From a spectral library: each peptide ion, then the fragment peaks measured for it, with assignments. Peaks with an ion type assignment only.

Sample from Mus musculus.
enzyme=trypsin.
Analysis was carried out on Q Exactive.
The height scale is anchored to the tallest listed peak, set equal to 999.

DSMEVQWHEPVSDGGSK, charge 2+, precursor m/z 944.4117
(101.071, 28) imm Q
(104.053, 179) imm M
(110.071, 41) imm H
(129.102, 79) y1-H2O
(130.086, 52) y1-NH3
(147.112, 61) y1
(175.071, 19) a2
(203.065, 56) b2
(216.134, 24) y2-H2O
(228.133, 29) internal-VQ
(234.144, 84) y2
(261.090, 158) internal-ME
(267.108, 62) internal-HE
(291.166, 48) y3
(306.111, 25) a3
(316.095, 213) b3-H2O
(324.144, 43) internal-WH
(334.106, 107) b3
(339.164, 24) internal-EVQ-H2O
(348.124, 45) internal-SME
(348.187, 337) y4
(357.175, 24) internal-EVQ
(360.157, 46) internal-MEV
(399.188, 19) internal-PVSD
(435.151, 55) a4
(445.137, 62) b4-H2O
(452.202, 28) internal-QWH
(453.187, 85) internal-WHE
(463.148, 405) b4
(463.216, 110) y5
(488.219, 17) internal-MEVQ
(532.235, 39) y6-H2O
(534.223, 30) a5
(544.202, 47) b5-H2O
(550.245, 278) y6
(562.216, 117) b5
(581.244, 39) internal-QWHE
(591.260, 27) y11-NH3++
(599.776, 38) y11++
(649.311, 63) y7
(655.298, 29) y12-NH3++
(663.807, 30) y12++
(672.263, 21) b6-H2O
(690.271, 75) b6
(728.357, 89) y8-H2O
(746.366, 999) y8
(777.855, 29) y14++
(857.396, 164) y9-H2O
(858.389, 32) y9-NH3
(875.408, 271) y9
(994.454, 35) y10-H2O
(996.389, 19) b8-NH3
(1012.466, 440) y10
(1142.452, 214) b9
(1198.549, 346) y11
(1308.584, 181) y12-H2O
(1326.608, 79) y12
(1338.565, 55) b11
(1425.670, 159) y13
(1772.782, 92) y16
(1887.810, 345) prec
Probability: 0.99

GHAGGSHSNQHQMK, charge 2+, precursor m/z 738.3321
(110.072, 206) imm H
(129.102, 127) y1-H2O
(147.112, 52) y1
(167.093, 245) a2
(195.088, 999) b2
(248.113, 173) b3-H2O
(266.125, 461) b3
(278.153, 112) y2
(323.144, 58) b4
(352.174, 52) a5
(380.169, 54) b5
(388.201, 109) y3-H2O
(389.185, 162) y3-NH3
(406.213, 99) y3
(449.192, 70) b6-H2O
(467.202, 130) b6
(526.731, 85) b11-H2O++
(543.272, 139) y4
(591.248, 115) b12-NH3++
(632.282, 70) y12-H2O++
(805.338, 92) b9
(872.394, 170) y7
(933.394, 287) b10
(1009.452, 83) y8
(1070.442, 591) b11
(1153.531, 111) y10
(1198.518, 373) b12
(1210.526, 253) y11
(1264.553, 99) y12-NH3
(1281.571, 711) y12
(1475.658, 998) prec
Probability: 0.99